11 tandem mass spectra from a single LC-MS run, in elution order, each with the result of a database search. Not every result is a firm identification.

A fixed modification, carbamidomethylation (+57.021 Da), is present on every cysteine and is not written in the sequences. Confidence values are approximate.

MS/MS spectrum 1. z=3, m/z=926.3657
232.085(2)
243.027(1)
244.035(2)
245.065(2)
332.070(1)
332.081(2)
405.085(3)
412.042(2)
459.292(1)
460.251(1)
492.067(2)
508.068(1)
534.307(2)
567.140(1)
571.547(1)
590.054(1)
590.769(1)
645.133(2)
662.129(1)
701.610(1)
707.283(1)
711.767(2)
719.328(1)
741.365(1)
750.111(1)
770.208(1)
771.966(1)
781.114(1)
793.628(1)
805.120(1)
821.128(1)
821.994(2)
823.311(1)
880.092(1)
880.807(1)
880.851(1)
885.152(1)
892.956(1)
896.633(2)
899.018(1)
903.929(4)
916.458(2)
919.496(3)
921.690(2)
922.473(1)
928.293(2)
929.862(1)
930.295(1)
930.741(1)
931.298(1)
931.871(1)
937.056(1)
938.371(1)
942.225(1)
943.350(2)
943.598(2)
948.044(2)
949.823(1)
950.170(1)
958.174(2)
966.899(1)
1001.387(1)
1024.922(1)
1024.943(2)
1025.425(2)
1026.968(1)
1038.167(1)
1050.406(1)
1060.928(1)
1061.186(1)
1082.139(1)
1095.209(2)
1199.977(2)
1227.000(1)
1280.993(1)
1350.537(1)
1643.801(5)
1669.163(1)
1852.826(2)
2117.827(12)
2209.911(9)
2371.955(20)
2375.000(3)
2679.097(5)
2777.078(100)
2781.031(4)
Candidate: DRPHAS[+79.9663]GTDGDES[+79.9663]EEDPPEHKPSK
Assignment confidence: 0.45
Other possibilities: DRPHASGT[+79.9663]DGDES[+79.9663]EEDPPEHKPSK 0.10
Too few site-determining ions to place the modification firmly.
Annotation, taking the likeliest candidate: 459.292 y4; 919.496 y8; 460.251 y8^2; 880.851 y15^2; 938.371 y16^2; 880.807 b16-H3PO4^2; 2777.078 precursor

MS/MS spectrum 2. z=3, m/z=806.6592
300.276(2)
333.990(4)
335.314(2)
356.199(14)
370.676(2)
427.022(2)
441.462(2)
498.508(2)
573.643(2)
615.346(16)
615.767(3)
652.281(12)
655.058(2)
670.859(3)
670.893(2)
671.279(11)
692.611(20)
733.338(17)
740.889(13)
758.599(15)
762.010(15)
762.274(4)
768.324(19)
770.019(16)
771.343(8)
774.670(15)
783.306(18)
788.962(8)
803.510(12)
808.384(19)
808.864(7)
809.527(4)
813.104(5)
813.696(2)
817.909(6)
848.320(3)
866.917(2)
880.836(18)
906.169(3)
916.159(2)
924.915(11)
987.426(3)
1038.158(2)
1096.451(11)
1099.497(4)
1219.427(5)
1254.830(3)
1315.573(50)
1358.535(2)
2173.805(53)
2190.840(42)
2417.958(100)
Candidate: VQQSSESSTSS[+79.9663]PSQHEAT[+79.9663]PGAR
Assignment confidence: 0.20
Other possibilities: VQQSS[+79.9663]ESSTSSPSQHEAT[+79.9663]PGAR 0.10; VQQSSES[+79.9663]STSSPSQHEAT[+79.9663]PGAR 0.05; VQQS[+79.9663]SESSTSSPSQHEAT[+79.9663]PGAR 0.05
Too few site-determining ions to place the modification firmly.
Annotation, taking the likeliest candidate: 652.281 y6; 615.767 y11^2; 2190.840 y20; 356.199 b3; 2173.805 y20-NH3; 2417.958 precursor

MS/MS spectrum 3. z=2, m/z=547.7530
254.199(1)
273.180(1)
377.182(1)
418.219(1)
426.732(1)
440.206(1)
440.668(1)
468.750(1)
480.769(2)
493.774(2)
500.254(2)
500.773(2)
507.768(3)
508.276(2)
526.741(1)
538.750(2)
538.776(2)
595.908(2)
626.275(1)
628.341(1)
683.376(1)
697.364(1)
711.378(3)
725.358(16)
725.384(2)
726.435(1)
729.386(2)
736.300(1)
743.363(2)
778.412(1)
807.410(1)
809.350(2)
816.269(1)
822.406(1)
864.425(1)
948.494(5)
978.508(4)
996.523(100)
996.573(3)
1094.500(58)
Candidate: [+42.0106]-SRPSSVS[+79.9663]PR
Assignment confidence: 0.30
Other possibilities: [+42.0106]-S[+79.9663]RPSSVSPR 0.25; [+42.0106]-SRPSS[+79.9663]VSPR 0.20; [+42.0106]-SRPS[+79.9663]SVSPR 0.15
Too few site-determining ions to place the modification firmly.
Source protein: 3'-5' RNA helicase YTHDC2 (YTHDC2, Q9H6S0)
Annotation, taking the likeliest candidate: 809.350 y7; 711.378 y7-H3PO4; 725.358 b7-H3PO4; 822.406 b8-H3PO4; 538.750 precursor-H2O^2; 1094.500 precursor

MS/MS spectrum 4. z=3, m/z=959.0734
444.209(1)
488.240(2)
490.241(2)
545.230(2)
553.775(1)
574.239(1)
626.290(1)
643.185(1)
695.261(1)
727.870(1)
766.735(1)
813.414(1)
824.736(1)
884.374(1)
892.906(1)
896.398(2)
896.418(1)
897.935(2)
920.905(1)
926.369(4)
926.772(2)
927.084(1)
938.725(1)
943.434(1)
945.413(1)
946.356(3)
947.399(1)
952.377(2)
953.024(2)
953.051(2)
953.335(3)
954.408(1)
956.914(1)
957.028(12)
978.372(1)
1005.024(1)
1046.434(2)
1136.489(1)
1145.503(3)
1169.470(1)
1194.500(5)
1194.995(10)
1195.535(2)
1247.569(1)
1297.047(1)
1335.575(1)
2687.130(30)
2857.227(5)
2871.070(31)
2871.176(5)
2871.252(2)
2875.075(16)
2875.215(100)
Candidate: TSPTTPEASATNS[+79.9663]PCTSKPAT[+79.9663]PAPSEK
Assignment confidence: 0.15
Other possibilities: TSPTTPEASATNS[+79.9663]PCTSKPATPAPS[+79.9663]EK 0.10; TSPTTPEASATNSPCTSKPAT[+79.9663]PAPS[+79.9663]EK 0.05; TSPTTPEASATNSPCTS[+79.9663]KPAT[+79.9663]PAPSEK 0.05
Too few site-determining ions to place the modification firmly.
Annotation, taking the likeliest candidate: 1194.500 y22^2; 2687.130 y25; 488.240 b5; 943.434 b10; 1145.503 y22-H3PO4^2; 1335.575 y25-NH3^2; 2875.215 precursor; 1194.995 y22^2 iso1

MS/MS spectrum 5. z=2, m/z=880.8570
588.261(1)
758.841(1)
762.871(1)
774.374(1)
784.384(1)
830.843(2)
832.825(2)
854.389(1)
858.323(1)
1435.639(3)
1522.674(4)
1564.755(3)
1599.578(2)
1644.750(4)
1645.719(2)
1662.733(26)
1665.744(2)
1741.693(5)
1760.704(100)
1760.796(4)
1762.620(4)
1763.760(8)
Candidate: S[+79.9663]ASPYPSHSLSS[+79.9663]PQR
Assignment confidence: 0.40
Other possibilities: SAS[+79.9663]PYPSHSLSS[+79.9663]PQR 0.15; S[+79.9663]ASPYPSHSLS[+79.9663]SPQR 0.10; S[+79.9663]ASPYPSHS[+79.9663]LSSPQR 0.10
Too few site-determining ions to place the modification firmly.
Annotation, taking the likeliest candidate: 854.389 y7; 588.261 y10^2; 1435.639 y12; 1522.674 y13; 1760.704 precursor

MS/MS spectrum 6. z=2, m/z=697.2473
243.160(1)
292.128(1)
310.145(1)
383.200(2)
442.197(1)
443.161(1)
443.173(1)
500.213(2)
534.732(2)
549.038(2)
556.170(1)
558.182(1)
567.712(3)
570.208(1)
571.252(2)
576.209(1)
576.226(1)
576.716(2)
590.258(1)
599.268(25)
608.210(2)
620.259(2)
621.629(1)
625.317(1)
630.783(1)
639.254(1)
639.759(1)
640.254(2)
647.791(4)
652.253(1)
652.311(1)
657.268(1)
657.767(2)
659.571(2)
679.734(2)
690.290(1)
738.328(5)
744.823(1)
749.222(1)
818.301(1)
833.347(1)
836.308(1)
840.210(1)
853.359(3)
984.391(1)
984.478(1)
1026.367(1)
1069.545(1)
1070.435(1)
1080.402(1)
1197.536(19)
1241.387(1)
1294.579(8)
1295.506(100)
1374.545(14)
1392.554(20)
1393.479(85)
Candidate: RNPWS[+79.9663]DDES[+79.9663]K
Assignment confidence: 0.90
Modified residues: phosphorylation on S5 and phosphorylation on S9
Chemical formula: C51H78N16O26P2
Precursor error: +3.7 ppm
Explained intensity: 29%
Bonds covered: 3 of 9
Source protein: DNA topoisomerase 2-beta (TOP2B, Q02880)
Residues whose order the peaks leave open: R1-W4, S5-D6, E8-K10
Annotation: 443.161 y3; 558.182 y4; 840.210 y6; 836.308 b6; 570.208 y9-H3PO4^2; 738.328 b6-H3PO4; 818.301 b6-H2O; 853.359 b7-H3PO4; 243.160 a2; 1393.479 precursor

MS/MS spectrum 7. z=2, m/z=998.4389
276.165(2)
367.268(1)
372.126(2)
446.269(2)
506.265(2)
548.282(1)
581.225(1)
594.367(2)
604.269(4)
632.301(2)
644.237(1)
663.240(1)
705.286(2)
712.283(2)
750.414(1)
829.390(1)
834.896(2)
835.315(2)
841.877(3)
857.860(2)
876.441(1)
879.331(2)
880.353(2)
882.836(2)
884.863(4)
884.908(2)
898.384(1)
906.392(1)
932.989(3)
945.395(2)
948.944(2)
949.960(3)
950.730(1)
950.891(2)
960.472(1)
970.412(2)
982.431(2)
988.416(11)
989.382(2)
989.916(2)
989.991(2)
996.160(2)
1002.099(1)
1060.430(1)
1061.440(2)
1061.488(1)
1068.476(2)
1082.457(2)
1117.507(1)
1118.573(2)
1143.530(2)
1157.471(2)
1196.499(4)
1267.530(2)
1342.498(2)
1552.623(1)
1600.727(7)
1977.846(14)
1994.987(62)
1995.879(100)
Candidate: NLSEGNNANYTEY[+79.9663]VATR
Assignment confidence: 0.55
Other possibilities: NLSEGNNANYT[+79.9663]EYVATR 0.25; NLSEGNNANY[+79.9663]TEYVATR 0.10
Too few site-determining ions to place the modification firmly.
Source protein: Cyclin-dependent kinase-like 5 (CDKL5, O76039)
Annotation, taking the likeliest candidate: 276.165 y2; 446.269 y4; 1082.457 y8; 1196.499 y9; 1267.530 y10; 1552.623 y13; 884.863 y15^2; 712.283 b7-NH3; 1060.430 b10-NH3; 989.916 precursor-NH3^2; 1061.440 b10-NH3 iso1

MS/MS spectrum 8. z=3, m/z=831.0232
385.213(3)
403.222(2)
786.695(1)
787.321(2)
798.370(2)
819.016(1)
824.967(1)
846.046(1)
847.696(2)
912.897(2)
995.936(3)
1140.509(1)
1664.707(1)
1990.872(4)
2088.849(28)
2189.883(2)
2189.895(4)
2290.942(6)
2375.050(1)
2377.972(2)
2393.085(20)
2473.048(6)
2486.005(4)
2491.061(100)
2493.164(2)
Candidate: LSTTPS[+79.9663]PTSS[+79.9663]LHEDGVEDFRR
Assignment confidence: 0.40
Other possibilities: LSTTPS[+79.9663]PTS[+79.9663]SLHEDGVEDFRR 0.35; LSTTPS[+79.9663]PT[+79.9663]SSLHEDGVEDFRR 0.15
Too few site-determining ions to place the modification firmly.
Source protein: TOX high mobility group box family member 4 (TOX4, O94842)
Annotation, taking the likeliest candidate: 912.897 y15^2; 2088.849 y17; 2189.895 y18; 2290.942 y19; 2377.972 y20; 403.222 b4; 1990.872 y17-H3PO4; 995.936 y17-H3PO4^2; 1140.509 y20-H3PO4^2; 385.213 b4-H2O; 798.370 precursor-H3PO4^3; 2491.061 precursor

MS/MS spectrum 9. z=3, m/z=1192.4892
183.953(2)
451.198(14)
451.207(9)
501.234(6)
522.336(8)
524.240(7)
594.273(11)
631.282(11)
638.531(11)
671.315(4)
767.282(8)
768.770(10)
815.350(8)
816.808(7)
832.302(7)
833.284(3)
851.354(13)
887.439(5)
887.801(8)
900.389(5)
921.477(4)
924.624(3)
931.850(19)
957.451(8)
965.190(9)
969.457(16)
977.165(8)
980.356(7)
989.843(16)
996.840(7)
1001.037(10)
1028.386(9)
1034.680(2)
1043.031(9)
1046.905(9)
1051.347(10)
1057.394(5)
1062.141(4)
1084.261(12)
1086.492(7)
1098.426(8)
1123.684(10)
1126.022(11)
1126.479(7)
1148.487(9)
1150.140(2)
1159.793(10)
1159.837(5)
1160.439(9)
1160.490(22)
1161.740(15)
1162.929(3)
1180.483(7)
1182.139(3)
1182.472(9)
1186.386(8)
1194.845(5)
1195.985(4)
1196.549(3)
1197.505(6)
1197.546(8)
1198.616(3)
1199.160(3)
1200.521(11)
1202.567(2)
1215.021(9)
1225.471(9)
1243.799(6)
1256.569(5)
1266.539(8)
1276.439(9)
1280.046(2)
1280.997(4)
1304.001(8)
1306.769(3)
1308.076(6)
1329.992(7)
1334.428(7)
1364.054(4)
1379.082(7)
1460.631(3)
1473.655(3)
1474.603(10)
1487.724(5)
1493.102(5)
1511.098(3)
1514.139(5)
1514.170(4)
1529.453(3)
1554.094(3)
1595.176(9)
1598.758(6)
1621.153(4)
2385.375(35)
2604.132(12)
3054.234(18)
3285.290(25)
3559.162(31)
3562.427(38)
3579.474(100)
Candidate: AATEQEPLEGTEQTLDAEEEQEES[+79.9663]EEAACGSK
Assignment confidence: 0.90
Modified residues: phosphorylation on S24
Chemical formula: C139H220N37O69PS
Precursor error: +4.4 ppm
Explained intensity: 19%
Bonds covered: 11 of 31
Source protein: Activator of basal transcription 1 (ABT1, Q9ULW3)
Residues whose order the peaks leave open: A1-Q5, E6-E9, G10-E12, Q13-L15, A17-E19, E20-Q21, E22-S24, E25-A27, G30-K32
Annotation: 451.198 y4; 851.354 y8; 1276.439 y11; 767.282 y13^2; 931.850 y16^2; 1160.439 y20^2; 1304.001 y23^2; 501.234 b5; 969.457 b9; 1256.569 b12; 1598.758 b15; 3054.234 b27; 3285.290 b29; 887.801 y15-NH3^2; 980.356 y17-H2O^2; 1159.837 precursor-H3PO4^3

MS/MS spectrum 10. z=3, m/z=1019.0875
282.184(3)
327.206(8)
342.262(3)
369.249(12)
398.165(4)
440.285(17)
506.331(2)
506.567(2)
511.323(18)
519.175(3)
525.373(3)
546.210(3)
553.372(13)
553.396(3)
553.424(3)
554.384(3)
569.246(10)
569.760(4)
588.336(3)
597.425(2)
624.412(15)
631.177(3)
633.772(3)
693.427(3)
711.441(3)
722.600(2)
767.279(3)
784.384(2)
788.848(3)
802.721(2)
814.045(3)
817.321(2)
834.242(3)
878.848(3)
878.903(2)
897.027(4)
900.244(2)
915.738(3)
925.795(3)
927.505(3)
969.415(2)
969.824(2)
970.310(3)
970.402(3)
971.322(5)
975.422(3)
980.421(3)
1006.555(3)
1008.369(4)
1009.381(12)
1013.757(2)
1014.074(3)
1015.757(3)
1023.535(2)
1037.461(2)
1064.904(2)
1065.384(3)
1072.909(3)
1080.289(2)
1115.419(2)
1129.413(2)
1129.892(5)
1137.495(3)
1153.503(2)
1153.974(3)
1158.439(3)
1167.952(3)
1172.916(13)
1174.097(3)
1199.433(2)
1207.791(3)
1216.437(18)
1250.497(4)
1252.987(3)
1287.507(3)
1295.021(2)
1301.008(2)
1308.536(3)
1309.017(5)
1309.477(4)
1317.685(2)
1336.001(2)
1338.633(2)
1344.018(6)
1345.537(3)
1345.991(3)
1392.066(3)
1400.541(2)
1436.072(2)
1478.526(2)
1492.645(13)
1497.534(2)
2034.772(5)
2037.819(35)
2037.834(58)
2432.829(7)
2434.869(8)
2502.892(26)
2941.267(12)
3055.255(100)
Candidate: LAALALASSENS[+79.9663]SST[+79.9663]PEECEEMSEKPK
Assignment confidence: 0.25
Other possibilities: LAALALASSENSS[+79.9663]ST[+79.9663]PEECEEMSEKPK 0.20; LAALALASSENSSS[+79.9663]T[+79.9663]PEECEEMSEKPK 0.20; LAALALASSENSS[+79.9663]S[+79.9663]TPEECEEMSEKPK 0.10
Too few site-determining ions to place the modification firmly.
Annotation, taking the likeliest candidate: 588.336 y5; 1137.495 y9; 569.246 y9^2; 633.772 y10^2; 1492.645 y12; 1129.413 y18^2; 1172.916 y19^2; 1216.437 y20^2; 2502.892 y21; 1344.018 y23^2; 1400.541 y24^2; 1436.072 y25^2; 369.249 b4; 440.285 b5; 553.372 b6; 624.412 b7; 711.441 b8; 927.505 b10; 1295.021 y23-H3PO4^2; 1392.066 y24-NH3^2; 693.427 b8-H2O; 1023.535 b11-H2O; 525.373 a6; 3055.255 precursor; 327.206 internal AALA

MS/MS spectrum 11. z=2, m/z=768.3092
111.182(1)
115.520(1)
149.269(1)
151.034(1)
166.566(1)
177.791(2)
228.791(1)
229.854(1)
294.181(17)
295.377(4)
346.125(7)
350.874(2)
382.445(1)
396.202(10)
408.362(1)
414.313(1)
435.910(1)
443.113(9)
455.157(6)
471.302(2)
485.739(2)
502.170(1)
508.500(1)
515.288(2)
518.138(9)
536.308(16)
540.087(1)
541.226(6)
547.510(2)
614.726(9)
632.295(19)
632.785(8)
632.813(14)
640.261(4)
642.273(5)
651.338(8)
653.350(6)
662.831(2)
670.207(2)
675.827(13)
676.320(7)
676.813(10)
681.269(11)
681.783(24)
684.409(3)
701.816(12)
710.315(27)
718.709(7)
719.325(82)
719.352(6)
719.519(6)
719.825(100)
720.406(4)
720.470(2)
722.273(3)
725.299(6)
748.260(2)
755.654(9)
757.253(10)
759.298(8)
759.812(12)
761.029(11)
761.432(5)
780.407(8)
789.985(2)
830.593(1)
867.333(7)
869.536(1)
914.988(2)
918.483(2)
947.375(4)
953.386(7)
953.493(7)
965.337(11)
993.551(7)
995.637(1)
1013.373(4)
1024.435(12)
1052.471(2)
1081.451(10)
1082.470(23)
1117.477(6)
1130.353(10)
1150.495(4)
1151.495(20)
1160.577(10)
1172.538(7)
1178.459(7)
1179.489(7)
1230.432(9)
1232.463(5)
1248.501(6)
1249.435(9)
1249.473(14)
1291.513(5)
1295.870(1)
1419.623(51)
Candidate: SSLS[+79.9663]GDEEDELFK
Assignment confidence: 0.95
Modified residues: phosphorylation on S4
Chemical formula: C61H95N14O30P
Precursor error: -2.5 ppm
Explained intensity: 37%
Bonds covered: 6 of 12
Source protein: FK506-binding protein 15 (FKBP15, Q5T1M5)
Residues whose order the peaks leave open: L3-S4, D6-E8, E10-L11, F12-K13
Annotation: 294.181 y2; 536.308 y4; 651.338 y5; 1024.435 y8; 1081.451 y9; 681.269 y11^2; 455.157 b4; 1150.495 y10-H3PO4; 1230.432 y10-H2O; 632.295 y11-H3PO4^2; 1291.513 b12-H3PO4; 719.325 precursor-H3PO4^2; 759.298 precursor-H2O^2; 759.812 precursor-NH3^2; 719.825 precursor-H3PO4^2 iso1

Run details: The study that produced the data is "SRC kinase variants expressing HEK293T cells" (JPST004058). This one is from Homo sapiens. Enzyme: trypsin.